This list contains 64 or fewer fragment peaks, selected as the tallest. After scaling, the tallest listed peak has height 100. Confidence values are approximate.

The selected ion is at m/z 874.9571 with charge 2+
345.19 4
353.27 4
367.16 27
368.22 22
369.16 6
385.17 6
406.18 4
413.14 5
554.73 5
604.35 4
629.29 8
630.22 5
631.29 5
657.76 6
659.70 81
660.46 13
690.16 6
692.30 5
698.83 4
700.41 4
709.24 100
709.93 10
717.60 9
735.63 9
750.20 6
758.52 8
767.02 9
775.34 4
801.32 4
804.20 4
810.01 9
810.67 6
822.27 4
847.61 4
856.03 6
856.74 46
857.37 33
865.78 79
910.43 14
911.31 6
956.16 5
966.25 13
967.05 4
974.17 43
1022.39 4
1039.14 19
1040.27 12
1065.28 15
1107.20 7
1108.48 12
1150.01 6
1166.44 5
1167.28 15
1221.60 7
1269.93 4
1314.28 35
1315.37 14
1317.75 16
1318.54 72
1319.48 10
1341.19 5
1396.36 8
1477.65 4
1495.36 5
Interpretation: ESDVPLK(+6)SEEFEVTK(+6)
Probability correct: 99%
Precursor mass error: +4.4 ppm
Intensity explained: 48%
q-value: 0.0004
From protein: Myeloid-derived growth factor (Mydgf, Q9CPT4)
Protein positions: 124-138
Species: Mus musculus
Fragment matches: 353.27 [y3], 413.14 [b4-H2O], 554.73 [y9++], 629.29 [y5], 659.70 [y11++], 709.24 [y12++], 767.02 [y13++], 775.34 [b7], 865.78 [precursor-H2O++], 974.17 [y8], 1108.48 [y9], 1221.60 [y10], 1318.54 [y11], 1319.48 [y11 isotope], 1396.36 [b12], 1477.65 [b13-H2O]

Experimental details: The sample comes from Mus musculus. Sample details: strain: TtT/GF; material: cultured cells; silac mix: vehicle (light) and SB431542 TGFβ receptor I inhibitor (heavy); fraction: fraction 2. For digestion, trypsin was used. For these measurements the instrument was LTQ Orbitrap. MS2 resolution: low (0.5 m/z tolerance).